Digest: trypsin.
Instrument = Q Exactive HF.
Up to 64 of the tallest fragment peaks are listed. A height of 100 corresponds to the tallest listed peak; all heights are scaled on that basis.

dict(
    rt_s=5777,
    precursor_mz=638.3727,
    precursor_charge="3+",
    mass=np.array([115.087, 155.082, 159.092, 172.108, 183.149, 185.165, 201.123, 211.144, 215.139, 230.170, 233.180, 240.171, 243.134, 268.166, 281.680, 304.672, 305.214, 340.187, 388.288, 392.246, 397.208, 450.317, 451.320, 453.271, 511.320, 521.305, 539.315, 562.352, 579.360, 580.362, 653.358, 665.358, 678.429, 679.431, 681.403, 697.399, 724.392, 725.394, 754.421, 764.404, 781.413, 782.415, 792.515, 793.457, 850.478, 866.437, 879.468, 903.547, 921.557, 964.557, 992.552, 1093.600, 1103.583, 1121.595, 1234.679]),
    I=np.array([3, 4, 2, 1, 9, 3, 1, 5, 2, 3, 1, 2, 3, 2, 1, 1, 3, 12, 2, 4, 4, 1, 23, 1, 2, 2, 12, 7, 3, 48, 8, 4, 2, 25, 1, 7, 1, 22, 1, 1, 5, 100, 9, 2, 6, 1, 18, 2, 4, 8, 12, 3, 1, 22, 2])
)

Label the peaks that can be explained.
y1 451.32
y2 580.36
y3 679.43
y4 792.52
y5 921.56
b1 392.25
b2 539.32
b3 725.39
b4 782.42
b5 879.47
b6 992.55
b7 1121.60
b8 1234.68
y2-H2O 562.35
y2-H2O++ 281.68
y5-H2O 903.55
b2-H2O 521.31
b4-H2O 764.40
b7-H2O 1103.58
a2 511.32
a3 697.40
a4 754.42
a6 964.56
a7 1093.60
int GP 155.08
int PL-CO 183.15
int PL 211.14
int LE-CO 215.14
int LE 243.13
int GPL 268.17
int PLE 340.19
int GPLE 397.21
int PLEL 453.27
W immonium 159.09
whole tag 305.21

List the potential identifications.
[+304.2071]-SFWGPLELVEK[+304.2071]
How sure: very strong
Could also be: none